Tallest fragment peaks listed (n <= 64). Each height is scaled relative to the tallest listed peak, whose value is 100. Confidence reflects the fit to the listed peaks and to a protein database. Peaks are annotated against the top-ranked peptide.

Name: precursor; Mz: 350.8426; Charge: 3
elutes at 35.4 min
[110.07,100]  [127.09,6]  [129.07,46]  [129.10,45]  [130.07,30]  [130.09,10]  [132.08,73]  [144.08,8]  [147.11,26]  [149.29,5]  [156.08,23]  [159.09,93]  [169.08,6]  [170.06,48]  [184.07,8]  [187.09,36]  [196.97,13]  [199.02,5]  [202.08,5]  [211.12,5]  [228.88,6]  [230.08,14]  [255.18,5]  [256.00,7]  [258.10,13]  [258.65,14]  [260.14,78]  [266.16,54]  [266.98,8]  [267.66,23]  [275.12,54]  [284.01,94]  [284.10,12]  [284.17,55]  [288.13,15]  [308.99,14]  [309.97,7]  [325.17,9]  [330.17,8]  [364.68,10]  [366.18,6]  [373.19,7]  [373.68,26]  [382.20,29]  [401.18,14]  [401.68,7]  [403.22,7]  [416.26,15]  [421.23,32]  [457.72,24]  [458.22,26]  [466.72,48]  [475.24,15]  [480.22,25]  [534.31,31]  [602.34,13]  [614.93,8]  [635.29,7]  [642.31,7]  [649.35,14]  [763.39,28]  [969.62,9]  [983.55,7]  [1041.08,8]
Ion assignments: 147.11 is y1; 284.17 is y2; 421.23 is y3; 211.12 is y3++; 534.31 is y4; 267.66 is y4++; 649.35 is y5; 325.17 is y5++; 763.39 is y6; 382.20 is y6++; 475.24 is y7++; 288.13 is b2; 129.10 is y1-H2O; 130.09 is y1-NH3; 266.16 is y2-H2O; 403.22 is y3-H2O; 373.19 is y6-H2O++; 373.68 is y6-NH3++; 466.72 is y7-NH3++; 260.14 is a2; 202.08 is int. ND-CO; 230.08 is int. ND; 275.12 is int. HH; 366.18 is int. DIH; 480.22 is int. NDIH; 110.07 is immonium H; 159.09 is immonium W
Suggested sequence: TWNDIHHK
ID confidence: very strong, 99%
Modified residues: none | Theoretical neutral mass: 1049.5043 Da | Precursor error: +1.6 ppm | Intensity explained: 57% | Cleavages seen: 7 of 7 | Measured neutral mass: 1049.506 Da | Order not fixed by the main ion series: none

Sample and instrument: Taxonomy: Homo sapiens. Ions fragmented via HCD.